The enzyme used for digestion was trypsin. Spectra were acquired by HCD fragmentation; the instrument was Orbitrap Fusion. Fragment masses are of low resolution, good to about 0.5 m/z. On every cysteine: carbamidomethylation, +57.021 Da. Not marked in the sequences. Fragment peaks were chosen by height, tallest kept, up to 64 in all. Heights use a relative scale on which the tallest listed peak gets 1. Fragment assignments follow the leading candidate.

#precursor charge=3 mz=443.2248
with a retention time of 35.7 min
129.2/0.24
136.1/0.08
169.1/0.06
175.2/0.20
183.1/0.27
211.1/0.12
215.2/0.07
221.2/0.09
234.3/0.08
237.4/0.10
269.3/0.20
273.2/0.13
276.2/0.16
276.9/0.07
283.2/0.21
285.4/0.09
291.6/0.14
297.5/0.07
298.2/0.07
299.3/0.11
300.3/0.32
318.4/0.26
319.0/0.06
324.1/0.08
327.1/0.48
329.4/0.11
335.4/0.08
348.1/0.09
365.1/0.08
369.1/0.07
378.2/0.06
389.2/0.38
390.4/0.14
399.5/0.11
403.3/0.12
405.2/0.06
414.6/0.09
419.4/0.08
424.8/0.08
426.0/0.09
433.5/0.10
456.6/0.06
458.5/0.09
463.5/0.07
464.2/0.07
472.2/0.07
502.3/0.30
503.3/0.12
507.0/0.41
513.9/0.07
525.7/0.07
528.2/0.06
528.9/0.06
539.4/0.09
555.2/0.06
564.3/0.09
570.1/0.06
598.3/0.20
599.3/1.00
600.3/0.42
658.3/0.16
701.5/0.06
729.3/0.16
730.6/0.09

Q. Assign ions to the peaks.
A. 129.2 is b2 | 175.2 is y1 | 276.2 is y2 | 389.2 is y3 | 390.4 is y3 13C | 502.3 is y4 | 503.3 is y4 13C | 598.3 is b6 | 599.3 is y5 | 729.3 is b7

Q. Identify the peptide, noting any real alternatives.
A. AGTHCAMPLLTR
How sure: 99%
Runners-up: none in contention

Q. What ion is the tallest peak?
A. The annotation at m/z 599.3 is y5, which stands for the last 5 residues (PLLTR), charge 1+.

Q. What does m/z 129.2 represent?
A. The peak at m/z 129.2 comes from b2, that is, the first 2 residues (AG), charge 1+.